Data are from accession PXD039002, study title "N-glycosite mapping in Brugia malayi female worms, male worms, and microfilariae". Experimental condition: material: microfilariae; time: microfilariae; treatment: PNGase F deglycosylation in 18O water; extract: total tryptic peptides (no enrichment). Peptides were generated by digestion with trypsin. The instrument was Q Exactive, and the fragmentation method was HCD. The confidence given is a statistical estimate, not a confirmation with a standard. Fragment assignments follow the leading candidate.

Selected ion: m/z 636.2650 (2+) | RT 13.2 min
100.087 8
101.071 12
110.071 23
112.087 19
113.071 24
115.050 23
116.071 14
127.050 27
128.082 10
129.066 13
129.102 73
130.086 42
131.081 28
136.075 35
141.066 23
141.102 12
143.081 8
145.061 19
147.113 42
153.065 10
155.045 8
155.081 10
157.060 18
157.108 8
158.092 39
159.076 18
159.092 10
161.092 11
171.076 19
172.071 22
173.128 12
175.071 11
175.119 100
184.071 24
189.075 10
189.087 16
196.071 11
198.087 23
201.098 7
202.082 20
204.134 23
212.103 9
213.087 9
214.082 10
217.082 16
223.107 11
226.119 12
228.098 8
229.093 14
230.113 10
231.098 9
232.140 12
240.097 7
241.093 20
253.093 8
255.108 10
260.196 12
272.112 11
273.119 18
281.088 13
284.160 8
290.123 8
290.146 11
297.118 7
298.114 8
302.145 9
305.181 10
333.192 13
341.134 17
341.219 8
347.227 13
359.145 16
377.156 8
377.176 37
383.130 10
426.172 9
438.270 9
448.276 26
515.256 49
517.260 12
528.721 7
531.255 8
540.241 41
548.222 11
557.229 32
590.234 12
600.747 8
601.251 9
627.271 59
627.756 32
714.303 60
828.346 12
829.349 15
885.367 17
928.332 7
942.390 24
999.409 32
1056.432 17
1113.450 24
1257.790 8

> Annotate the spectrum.
175.119 is y1 +R; 290.146 is y2 +D; 377.176 is y3 +S; 540.241 is y4 +Y; 627.271 is y5 +S; 714.303 is y6 +S; 828.346 is y7 +N; 885.367 is y8 +G; 942.390 is y9 +G; 999.409 is y10 +G; 1056.432 is y11 +G; 528.721 is y11++; 1113.450 is y12 +G; 557.229 is y12++; 600.747 is y13++ +S; 159.076 is b2 +AS; 273.119 is b4 +GG; 157.108 is y1-H2O; 158.092 is y1-NH3; 548.222 is y12-H2O++; 141.066 is b2-H2O; 198.087 is b3-H2O; 255.108 is b4-H2O; 426.172 is b7-H2O; 131.081 is a2; 627.756 is parent-NH3++; 172.071 is int GGG; 184.071 is int SGG-H2O; 202.082 is int SGG; 229.093 is int GGN; 112.087 is immonium R-NH3; 136.075 is immonium Y; 601.251 is y13++ isotope

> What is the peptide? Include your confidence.
1. ASGGGGGNSSYSDR	0.99

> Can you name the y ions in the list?
y1, y2, y3, y4, y5, y6, y7, y8, y9, y10, y11, y12 and y13.

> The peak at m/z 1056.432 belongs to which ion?
The ion at m/z 1056.432 is y11, corresponding to the last 11 residues (GGGGNSSYSDR), charge 1+.

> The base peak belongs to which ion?
Peak m/z 175.119 -> y1: the last residue (R), charge 1+.

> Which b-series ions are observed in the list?
b2 and b4.